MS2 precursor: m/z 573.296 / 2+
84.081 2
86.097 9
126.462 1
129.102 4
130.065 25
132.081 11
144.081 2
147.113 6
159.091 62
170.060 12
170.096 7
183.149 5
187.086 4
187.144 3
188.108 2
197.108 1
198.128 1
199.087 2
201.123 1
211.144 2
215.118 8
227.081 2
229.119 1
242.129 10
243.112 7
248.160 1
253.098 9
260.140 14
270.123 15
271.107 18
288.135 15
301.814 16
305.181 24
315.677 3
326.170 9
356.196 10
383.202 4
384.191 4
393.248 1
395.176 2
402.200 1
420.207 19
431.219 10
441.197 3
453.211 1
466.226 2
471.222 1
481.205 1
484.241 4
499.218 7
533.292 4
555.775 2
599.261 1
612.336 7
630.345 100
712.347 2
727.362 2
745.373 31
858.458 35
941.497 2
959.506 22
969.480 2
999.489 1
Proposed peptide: WTIDPIDGTK
Confidence: almost certain
Modifications: none | Molecular formula: C52H80N12O17 | Theoretical neutral mass: 1144.5764 Da | Intensity explained: 69% | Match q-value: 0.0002 | Peptide ends: one end was not made by the enzyme | Order not shown by the fragments: none
Ion assignments: {"84.081": "imm. K-NH3", "86.097": "imm. L/I", "129.102": "y1-H2O", "147.113": "y1", "159.091": "imm. W", "183.149": "int(PI-CO)", "201.123": "int(ID-CO)", "211.144": "int(PI)", "229.119": "int(ID)", "248.160": "y2", "260.140": "a2", "270.123": "b2-H2O", "288.135": "b2", "305.181": "y3", "315.677": "y6++", "326.170": "int(IDP)", "383.202": "b3-H2O", "402.200": "y4-H2O", "420.207": "y4", "441.197": "int(DPID)", "484.241": "int(PIDGT)", "533.292": "y5", "612.336": "y6-H2O", "630.345": "y6", "727.362": "y7-H2O", "745.373": "y7", "858.458": "y8", "941.497": "y9-H2O", "959.506": "y9", "999.489": "b9"}

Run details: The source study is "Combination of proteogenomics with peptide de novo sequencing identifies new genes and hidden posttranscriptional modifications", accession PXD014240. This sample is of Sordaria macrospora origin. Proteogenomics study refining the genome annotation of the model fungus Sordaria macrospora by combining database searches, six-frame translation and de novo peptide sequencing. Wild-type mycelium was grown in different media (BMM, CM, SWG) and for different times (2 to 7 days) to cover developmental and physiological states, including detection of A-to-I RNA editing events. Sample details: strain: R19027 (wild type); genotype: wild type; genome: PRJNA391581; material: mycelium; time: 7 days; medium: BMM liquid medium; method: trypsin digestion, pH 8. The peptides come from proteins digested with trypsin.